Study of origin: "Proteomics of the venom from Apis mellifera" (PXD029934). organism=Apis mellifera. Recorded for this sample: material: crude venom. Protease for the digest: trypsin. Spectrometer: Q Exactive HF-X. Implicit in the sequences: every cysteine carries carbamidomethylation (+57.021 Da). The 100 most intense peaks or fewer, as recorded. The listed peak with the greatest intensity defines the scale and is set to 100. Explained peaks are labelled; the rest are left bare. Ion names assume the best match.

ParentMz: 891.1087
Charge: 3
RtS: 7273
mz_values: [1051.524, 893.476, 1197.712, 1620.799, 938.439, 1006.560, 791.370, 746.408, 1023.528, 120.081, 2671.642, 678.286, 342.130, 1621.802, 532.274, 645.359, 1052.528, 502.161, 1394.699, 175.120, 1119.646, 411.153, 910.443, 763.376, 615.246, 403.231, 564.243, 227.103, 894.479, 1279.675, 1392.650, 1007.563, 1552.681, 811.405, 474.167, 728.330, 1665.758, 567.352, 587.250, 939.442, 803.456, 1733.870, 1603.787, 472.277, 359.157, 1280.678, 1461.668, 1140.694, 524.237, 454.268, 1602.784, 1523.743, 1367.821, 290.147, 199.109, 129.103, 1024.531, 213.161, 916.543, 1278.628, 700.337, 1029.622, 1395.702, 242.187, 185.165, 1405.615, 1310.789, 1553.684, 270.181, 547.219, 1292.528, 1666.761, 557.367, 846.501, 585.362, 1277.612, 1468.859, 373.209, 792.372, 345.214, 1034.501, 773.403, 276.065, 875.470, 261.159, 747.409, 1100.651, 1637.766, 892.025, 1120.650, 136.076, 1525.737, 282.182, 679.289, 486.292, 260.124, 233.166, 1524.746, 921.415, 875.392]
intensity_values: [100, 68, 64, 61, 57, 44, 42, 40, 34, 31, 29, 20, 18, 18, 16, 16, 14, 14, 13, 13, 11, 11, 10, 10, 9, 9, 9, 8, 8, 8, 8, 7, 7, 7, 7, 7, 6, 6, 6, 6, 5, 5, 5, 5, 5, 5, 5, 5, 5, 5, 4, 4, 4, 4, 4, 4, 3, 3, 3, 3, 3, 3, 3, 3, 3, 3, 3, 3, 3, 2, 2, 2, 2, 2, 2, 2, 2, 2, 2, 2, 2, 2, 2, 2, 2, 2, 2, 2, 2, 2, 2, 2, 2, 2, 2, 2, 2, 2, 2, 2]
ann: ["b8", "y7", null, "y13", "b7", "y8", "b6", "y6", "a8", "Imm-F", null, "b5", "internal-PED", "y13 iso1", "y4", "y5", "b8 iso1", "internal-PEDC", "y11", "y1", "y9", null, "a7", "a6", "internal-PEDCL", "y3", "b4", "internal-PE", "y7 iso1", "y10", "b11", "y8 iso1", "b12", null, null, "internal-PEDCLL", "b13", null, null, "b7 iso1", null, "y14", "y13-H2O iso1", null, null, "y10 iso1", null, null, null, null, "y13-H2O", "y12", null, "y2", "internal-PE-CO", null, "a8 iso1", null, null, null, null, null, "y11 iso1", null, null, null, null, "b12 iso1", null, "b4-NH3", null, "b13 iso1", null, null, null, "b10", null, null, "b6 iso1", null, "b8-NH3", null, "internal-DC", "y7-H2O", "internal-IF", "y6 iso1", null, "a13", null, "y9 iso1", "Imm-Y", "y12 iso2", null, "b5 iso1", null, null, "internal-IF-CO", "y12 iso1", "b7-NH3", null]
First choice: RYEDNIFLPEDCLLFTIELDR
P(correct): 0.99
Runners-up: n/a
Modifications: only the fixed ones; Bonds covered: 17 of 20; Neutral mass: 2670.304 Da